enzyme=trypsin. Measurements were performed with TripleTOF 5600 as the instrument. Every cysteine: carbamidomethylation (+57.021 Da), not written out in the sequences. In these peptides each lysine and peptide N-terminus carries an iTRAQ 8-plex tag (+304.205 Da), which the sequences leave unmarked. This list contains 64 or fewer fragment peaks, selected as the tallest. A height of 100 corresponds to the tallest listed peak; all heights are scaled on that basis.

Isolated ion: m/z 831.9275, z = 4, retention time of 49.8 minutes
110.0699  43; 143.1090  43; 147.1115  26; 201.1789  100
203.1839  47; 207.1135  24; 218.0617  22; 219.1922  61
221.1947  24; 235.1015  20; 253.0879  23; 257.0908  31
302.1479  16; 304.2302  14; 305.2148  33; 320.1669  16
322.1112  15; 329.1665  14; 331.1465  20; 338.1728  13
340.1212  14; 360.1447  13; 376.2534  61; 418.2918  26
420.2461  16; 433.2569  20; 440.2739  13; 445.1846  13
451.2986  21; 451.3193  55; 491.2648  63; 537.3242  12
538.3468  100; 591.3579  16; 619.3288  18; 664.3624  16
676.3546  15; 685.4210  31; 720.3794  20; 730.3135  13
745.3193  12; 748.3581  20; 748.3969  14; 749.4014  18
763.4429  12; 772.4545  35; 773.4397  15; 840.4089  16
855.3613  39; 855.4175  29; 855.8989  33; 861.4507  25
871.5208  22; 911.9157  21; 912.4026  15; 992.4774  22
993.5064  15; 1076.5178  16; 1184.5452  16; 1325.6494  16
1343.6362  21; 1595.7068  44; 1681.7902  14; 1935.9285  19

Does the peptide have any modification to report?
No, there is none to report.

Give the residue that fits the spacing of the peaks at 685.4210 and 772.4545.
The spacing comes out at 87.0335. That corresponds to serine (S), residue mass 87.0320.

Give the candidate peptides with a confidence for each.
{"ADQELMTYSHDNIICGITSVSFSK": "99%"}

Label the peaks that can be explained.
y1 (451.3193), y2 (538.3468), y3 (685.4210), y4 (772.4545), y5 (871.5208), b1 (376.2534), b2 (491.2648), b3 (619.3288), b4 (748.3581), b5 (861.4507), b6 (992.4774), b9 (1343.6362), b11 (1595.7068), b13(2+) (911.9157), b14 (1935.9285), b7-NH3 (1076.5178), b9-H2O (1325.6494), a4 (720.3794), internal SHD-H2O (322.1112), internal SHD (340.1212), imm H (110.0699)